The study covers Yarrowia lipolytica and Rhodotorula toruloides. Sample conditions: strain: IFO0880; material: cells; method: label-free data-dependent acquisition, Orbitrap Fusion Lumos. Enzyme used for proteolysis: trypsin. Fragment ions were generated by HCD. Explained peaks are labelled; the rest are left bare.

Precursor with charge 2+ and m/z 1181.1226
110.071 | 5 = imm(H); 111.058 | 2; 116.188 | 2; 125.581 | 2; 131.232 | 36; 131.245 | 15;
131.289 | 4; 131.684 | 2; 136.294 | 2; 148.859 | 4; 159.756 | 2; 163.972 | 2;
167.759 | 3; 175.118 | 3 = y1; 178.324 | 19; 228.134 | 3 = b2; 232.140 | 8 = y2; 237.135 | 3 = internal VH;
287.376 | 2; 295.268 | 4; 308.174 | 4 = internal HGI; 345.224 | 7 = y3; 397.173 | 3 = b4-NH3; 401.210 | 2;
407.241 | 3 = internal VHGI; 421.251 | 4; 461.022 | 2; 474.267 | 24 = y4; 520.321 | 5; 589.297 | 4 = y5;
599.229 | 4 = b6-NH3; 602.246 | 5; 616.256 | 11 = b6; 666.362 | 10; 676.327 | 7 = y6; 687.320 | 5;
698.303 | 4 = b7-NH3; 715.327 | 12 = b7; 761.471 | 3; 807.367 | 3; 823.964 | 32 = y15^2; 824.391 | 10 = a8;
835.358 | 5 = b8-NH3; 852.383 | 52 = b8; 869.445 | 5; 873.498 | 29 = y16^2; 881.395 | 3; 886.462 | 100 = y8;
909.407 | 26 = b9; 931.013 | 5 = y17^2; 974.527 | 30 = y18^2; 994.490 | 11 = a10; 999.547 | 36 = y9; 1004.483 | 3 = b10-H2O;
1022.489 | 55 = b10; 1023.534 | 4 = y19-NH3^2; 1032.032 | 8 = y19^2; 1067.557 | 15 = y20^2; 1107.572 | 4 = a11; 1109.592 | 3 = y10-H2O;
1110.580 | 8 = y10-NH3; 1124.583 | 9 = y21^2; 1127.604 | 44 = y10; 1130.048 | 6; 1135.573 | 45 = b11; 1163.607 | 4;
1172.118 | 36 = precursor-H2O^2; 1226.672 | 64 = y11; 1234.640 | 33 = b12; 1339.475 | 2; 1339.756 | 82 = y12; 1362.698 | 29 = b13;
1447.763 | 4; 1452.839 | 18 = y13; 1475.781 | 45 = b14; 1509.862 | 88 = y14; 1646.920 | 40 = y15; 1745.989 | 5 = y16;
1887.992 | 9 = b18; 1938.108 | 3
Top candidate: LNADSDVHGIIVQLPLSDEIGR 0.99
PTMs: none; Theoretical neutral mass: 2360.2336 Da; Bond coverage: 20 of 21; Order not fixed by the main ion series: P15-L16